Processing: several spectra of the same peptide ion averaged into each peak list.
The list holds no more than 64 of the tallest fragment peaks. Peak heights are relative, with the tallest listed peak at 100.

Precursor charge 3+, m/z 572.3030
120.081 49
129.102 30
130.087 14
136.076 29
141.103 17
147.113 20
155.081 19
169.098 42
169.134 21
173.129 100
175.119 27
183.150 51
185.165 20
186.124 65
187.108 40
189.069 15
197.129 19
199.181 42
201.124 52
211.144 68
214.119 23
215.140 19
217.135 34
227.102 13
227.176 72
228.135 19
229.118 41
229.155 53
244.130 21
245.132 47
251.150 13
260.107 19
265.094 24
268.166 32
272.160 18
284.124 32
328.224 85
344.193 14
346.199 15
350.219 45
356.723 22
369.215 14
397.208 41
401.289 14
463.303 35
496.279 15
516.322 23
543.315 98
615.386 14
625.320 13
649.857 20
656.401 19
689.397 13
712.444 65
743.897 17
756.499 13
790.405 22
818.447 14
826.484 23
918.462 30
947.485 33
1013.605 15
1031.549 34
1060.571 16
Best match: SLTDPAVIQAMHYIR
How sure: 0.90
Formula: C76H123N21O22S; Calculated monoisotopic mass: 1713.8872 Da; Explained intensity: 16%; Bonds covered: 6 of 14; Protein: Xylose operon regulatory protein (xylR, P0ACI3); Residues: 281-295; Organism: Escherichia coli; Order not shown by the fragments: S1-L2, T3-D4, P5-V7, A10-I14
Assignments: 175.119 is y1, 790.405 is y6, 918.462 is y7, 1031.549 is y8, 649.857 is y11++, 201.124 is b2, 173.129 is a2, 136.076 is imm. Y

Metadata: Material from Escherichia coli was analysed. Fragmented using HCD.